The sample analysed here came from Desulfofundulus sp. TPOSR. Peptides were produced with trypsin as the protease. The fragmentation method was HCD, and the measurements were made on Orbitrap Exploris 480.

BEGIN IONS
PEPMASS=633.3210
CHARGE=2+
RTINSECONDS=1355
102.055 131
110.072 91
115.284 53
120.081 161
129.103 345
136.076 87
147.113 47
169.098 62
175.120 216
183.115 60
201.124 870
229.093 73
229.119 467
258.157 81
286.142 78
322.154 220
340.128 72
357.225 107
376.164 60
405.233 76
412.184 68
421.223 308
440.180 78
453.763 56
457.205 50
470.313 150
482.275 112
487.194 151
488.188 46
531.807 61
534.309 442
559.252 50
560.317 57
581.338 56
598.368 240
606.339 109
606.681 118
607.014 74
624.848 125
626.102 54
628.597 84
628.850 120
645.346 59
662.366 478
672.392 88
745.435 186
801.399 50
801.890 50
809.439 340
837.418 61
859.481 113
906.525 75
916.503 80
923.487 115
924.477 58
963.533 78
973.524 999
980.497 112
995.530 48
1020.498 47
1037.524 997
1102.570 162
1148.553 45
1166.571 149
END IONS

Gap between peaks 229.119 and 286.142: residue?
The match is glycine (G): gap 57.023, residue mass 57.021.

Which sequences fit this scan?
VEGGNFQLVM[Oxidation]R 0.99

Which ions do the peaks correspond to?
102.055  E immonium
120.081  F immonium
175.120  y(1)
201.124  a(2)
229.093  int(GGN)
229.119  b(2)
258.157  y(2)-64
286.142  b(3)
322.154  y(2)
357.225  y(3)-64
376.164  int(GGNF)
421.223  y(3)
440.180  b(5)-17
457.205  b(5)
470.313  y(4)-64
534.309  y(4)
598.368  y(5)-64
645.346  y(5)-17
662.366  y(5)
745.435  y(6)-64
809.439  y(6)
859.481  y(7)-64
916.503  y(8)-64
923.487  y(7)
973.524  y(9)-64
980.497  y(8)
1020.498  y(9)-17
1037.524  y(9)
1102.570  y(10)-64
1148.553  y(10)-18
1166.571  y(10)

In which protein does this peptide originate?
UPF0251 protein SAMN02745219_01049 (SAMN02745219_01049, A0A1M6DY21, Desulfofundulus thermosubterraneus), residues 89 to 99.

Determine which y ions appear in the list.
y1, y2, y3, y4, y5, y6, y7, y8, y9 and y10.

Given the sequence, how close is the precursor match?
The calculated m/z is 633.3190, so the error is +3.2 ppm.